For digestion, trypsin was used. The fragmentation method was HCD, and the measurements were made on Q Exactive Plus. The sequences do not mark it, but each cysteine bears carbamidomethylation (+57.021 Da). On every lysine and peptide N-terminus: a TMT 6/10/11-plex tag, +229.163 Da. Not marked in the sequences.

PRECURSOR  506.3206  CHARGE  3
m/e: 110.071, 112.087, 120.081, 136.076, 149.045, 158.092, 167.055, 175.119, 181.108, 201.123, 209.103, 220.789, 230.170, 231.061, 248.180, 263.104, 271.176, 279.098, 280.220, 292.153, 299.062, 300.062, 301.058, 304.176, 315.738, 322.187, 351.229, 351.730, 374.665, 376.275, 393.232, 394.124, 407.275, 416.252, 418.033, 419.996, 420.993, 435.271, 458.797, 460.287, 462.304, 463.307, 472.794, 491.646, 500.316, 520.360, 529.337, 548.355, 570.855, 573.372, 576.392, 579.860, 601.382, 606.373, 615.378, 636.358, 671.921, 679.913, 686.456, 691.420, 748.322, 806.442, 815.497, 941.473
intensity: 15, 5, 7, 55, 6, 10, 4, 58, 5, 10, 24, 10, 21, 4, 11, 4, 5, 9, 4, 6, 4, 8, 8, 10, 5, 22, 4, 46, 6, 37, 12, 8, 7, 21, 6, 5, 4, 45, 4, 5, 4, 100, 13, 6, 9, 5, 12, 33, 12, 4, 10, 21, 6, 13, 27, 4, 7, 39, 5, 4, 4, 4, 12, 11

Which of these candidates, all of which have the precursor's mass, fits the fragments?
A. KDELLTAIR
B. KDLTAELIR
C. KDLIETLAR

Candidate A, KDELLTAIR. b and y ions matched in the spectrum: 12 for A, 6 for B and 7 for C.

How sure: 99%
Identified fragments: imm. R-NH3 = 112.087; y(1)-NH3 = 158.092; y(1) = 175.119; intact tag = 230.170; y(2)-NH3 = 271.176; b(2)++ = 351.730; b(3)++ = 416.252; y(4) = 460.287; b(4)++ = 472.794; precursor-H2O+++ = 500.316; b(5)++ = 529.337; b(6)-H2O++ = 570.855; y(5) = 573.372; b(6)++ = 579.860; b(7)-H2O++ = 606.373; b(7)++ = 615.378; b(8)++ = 671.921; y(6) = 686.456; y(7) = 815.497